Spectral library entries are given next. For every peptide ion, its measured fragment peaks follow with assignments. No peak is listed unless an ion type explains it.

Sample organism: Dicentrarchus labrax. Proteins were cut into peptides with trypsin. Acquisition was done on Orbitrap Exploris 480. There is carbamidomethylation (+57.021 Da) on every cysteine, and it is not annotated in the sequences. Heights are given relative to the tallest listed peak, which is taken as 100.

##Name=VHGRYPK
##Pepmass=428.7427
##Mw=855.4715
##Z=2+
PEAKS
129.102/8 = y1-H2O
130.087/1 = y1-NH3
147.113/3 = y1
209.140/10 = a2
226.156/1 = y2-H2O
237.135/22 = b2
244.166/6 = y2
307.165/2 = b5²⁺
347.178/2 = b6-NH3²⁺
351.187/2 = internal HGR
355.690/1 = b6²⁺
370.698/11 = y6-NH3²⁺
377.193/1 = internal GRY
379.209/100 = y6²⁺
407.230/1 = y3
419.741/3 = precursor-H2O²⁺
420.232/2 = precursor-NH3²⁺
450.258/2 = b4
514.256/2 = internal HGRY
585.326/2 = a5
603.327/6 = y5-NH3
613.325/3 = b5
620.352/63 = y5
757.412/9 = y6
Confidence: 95%

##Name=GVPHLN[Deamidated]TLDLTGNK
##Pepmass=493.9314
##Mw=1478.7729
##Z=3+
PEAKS
129.102/100 = a2
130.086/7 = y1-NH3
147.113/11 = y1
157.097/12 = b2
244.129/4 = y2-NH3
261.156/6 = y2
315.165/3 = y6-H2O²⁺
318.177/13 = y3
330.168/3 = internal LN[Deamidated]T
366.178/3 = internal HLN[Deamidated]
419.226/21 = y4
463.232/10 = internal PHLN[Deamidated]
504.291/3 = b5
532.308/12 = y5
564.275/5 = internal PHLN[Deamidated]T
613.821/8 = y11²⁺
619.312/4 = b6
629.324/2 = y6-H2O
647.335/27 = y6
653.340/3 = y12-H2O²⁺
662.352/11 = y12²⁺
702.356/6 = b7-H2O
720.367/12 = b7
948.476/6 = b9
976.490/7 = y9
1089.573/9 = y10
Confidence: 99%

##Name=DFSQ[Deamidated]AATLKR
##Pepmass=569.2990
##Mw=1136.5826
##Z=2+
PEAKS
120.081/30 = immonium F
158.092/11 = y1-NH3
175.119/64 = y1
226.119/8 = internal AAT-H2O
235.108/100 = a2
244.130/6 = internal AAT
263.103/34 = b2
303.216/6 = y2
332.124/16 = b3-H2O
350.134/10 = b3
385.730/6 = y7-H2O²⁺
438.253/20 = y8²⁺
461.168/7 = b4-H2O
517.346/18 = y4
560.294/10 = precursor-H2O²⁺
588.384/36 = y5
659.415/67 = y6
788.462/28 = y7
857.481/7 = y8-H2O
858.473/6 = y8-NH3
875.494/79 = y8
Confidence: 99%

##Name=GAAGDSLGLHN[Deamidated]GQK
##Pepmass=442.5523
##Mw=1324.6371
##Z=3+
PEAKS
129.066/100 = b2
129.102/82 = y1-H2O
130.086/18 = y1-NH3
143.082/6 = internal AA
143.118/7 = internal LG-CO
145.060/5 = internal GD-CO
147.113/30 = y1
171.112/5 = internal LG
173.056/7 = internal GD
173.128/16 = internal SL-CO
175.072/4 = internal DS-CO
200.103/11 = b3
201.124/9 = internal SL
203.067/7 = internal DS
223.156/6 = internal LH-CO
242.077/5 = internal GDS-H2O
244.093/13 = internal AGD
251.150/19 = internal LH
257.124/10 = b4
258.145/6 = y2-NH3
260.088/16 = internal GDS
292.644/5 = y5²⁺
331.127/9 = internal AGDS
332.191/24 = y3
373.171/5 = internal GDSL
377.696/12 = y7²⁺
423.199/4 = internal GLHN[Deamidated]
434.239/16 = y8²⁺
447.220/33 = y4
468.748/6 = y9-H2O²⁺
477.753/25 = y9²⁺
526.749/5 = y10-NH3²⁺
535.267/14 = y10²⁺
554.771/5 = y11-H2O²⁺
555.273/5 = y11-H2O²⁺ M+1
563.777/41 = y11²⁺
584.280/26 = y5
590.290/9 = y12-H2O²⁺
590.783/4 = y12-NH3²⁺
599.296/25 = y12²⁺
680.339/9 = y6-NH3
697.361/7 = y6
754.384/60 = y7
867.469/12 = y8
954.504/8 = y9
Confidence: 98%